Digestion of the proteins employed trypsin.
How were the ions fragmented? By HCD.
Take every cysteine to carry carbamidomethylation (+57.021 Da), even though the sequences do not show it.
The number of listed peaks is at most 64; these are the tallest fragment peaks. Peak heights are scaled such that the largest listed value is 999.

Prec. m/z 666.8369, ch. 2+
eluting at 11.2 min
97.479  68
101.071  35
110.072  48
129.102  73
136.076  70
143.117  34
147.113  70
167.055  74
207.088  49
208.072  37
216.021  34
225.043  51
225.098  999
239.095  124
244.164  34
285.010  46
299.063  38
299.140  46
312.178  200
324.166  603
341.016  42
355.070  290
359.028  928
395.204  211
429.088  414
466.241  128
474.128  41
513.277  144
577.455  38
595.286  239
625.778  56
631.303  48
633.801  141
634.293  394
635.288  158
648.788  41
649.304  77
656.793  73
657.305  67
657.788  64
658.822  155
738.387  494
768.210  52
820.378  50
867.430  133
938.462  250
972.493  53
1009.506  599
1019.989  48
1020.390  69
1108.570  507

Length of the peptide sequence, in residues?
Length: 13 residues.

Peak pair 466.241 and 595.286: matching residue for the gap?
Spacing 129.045 -> glutamate (E), residue mass 129.043.

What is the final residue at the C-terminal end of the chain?
That is arginine (R).

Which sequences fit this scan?
SHVAAEPQPGPSR (prob. 0.99)

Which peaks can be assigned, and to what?
m/z 101.071: imm(Q)
m/z 110.072: imm(H)
m/z 207.088: b2-H2O+
m/z 225.098: b2+
m/z 324.166: b3+
m/z 395.204: b4+
m/z 466.241: b5+
m/z 513.277: y5+
m/z 595.286: b6+
m/z 738.387: y7+
m/z 867.430: y8+
m/z 938.462: y9+
m/z 1009.506: y10+
m/z 1108.570: y11+

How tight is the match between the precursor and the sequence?
The calculated m/z is 666.8364, so the error is +0.8 ppm.